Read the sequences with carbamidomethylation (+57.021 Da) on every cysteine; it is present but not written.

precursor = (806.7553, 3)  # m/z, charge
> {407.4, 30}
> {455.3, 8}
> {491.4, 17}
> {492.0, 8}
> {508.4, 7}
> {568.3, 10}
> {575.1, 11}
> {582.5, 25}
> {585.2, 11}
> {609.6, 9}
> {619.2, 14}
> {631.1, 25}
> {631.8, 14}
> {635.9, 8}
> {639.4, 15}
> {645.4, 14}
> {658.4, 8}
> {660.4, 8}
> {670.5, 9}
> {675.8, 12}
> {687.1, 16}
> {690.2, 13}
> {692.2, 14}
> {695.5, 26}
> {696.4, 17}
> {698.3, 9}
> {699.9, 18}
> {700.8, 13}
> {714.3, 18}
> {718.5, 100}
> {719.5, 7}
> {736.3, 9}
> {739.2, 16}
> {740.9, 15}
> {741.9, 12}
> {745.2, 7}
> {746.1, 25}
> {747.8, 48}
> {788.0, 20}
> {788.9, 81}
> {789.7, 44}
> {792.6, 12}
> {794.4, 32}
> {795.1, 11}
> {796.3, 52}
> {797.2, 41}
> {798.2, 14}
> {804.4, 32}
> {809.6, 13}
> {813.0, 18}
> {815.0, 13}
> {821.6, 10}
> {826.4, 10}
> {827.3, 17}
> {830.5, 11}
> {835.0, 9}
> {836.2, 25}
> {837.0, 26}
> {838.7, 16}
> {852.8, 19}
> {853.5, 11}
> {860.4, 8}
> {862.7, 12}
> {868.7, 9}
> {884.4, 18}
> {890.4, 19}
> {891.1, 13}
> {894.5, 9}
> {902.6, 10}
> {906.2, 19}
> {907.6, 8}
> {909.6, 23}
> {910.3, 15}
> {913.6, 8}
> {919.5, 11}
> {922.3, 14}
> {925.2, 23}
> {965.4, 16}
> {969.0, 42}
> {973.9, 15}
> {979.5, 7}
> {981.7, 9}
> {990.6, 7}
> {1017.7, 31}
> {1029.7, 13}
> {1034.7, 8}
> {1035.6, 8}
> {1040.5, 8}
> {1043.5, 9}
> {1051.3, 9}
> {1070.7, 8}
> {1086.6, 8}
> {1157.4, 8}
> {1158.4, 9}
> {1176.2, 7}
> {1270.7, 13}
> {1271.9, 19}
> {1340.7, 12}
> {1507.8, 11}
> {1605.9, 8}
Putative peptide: GTLLSELLDSKLS(+79.97)PAPATTAQPK (98%)
Modified residues: phosphorylation on S13
Precursor mass error: -0.6 ppm
Backbone bonds with an ion: 13 of 22
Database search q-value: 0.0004
Precursor neutral mass: 2417.244 Da
Peaks accounted for: 407.4 is y(8)++, 455.3 is b(5)-NH3, 575.1 is y(11)++, 582.5 is y(12)-H3PO4++, 635.9 is b(12)++, 645.4 is y(6), 670.5 is b(13)-H3PO4++, 695.5 is y(13)++, 714.3 is b(7), 739.2 is y(14)++, 747.8 is y(15)-H3PO4++, 794.4 is b(15)-H2O++, 796.3 is y(15)++, 804.4 is y(16)-H3PO4++, 827.3 is b(8), 838.7 is b(17)-H3PO4++, 852.8 is y(16)++, 860.4 is y(17)-H3PO4++, 884.4 is y(9), 909.6 is y(17)++, 925.2 is y(18)-H3PO4++, 969.0 is y(19)-H3PO4++, 973.9 is y(18)++, 979.5 is b(19)-H2O++, 981.7 is y(10), 1017.7 is y(19)++, 1029.7 is b(10), 1157.4 is b(11), 1270.7 is b(12), 1507.8 is b(15)-H3PO4, 1605.9 is b(15)

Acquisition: Sample conditions: organism: Chlamydomonas reinhardtii; material: cells; genotype: wild type; medium: photoautotrophic, nitrogen-deficient, air with 5% CO2. For digestion, trypsin was used. The instrument in this experiment was LTQ Orbitrap. Fragments were measured at unit resolution, so match them within 0.5 m/z.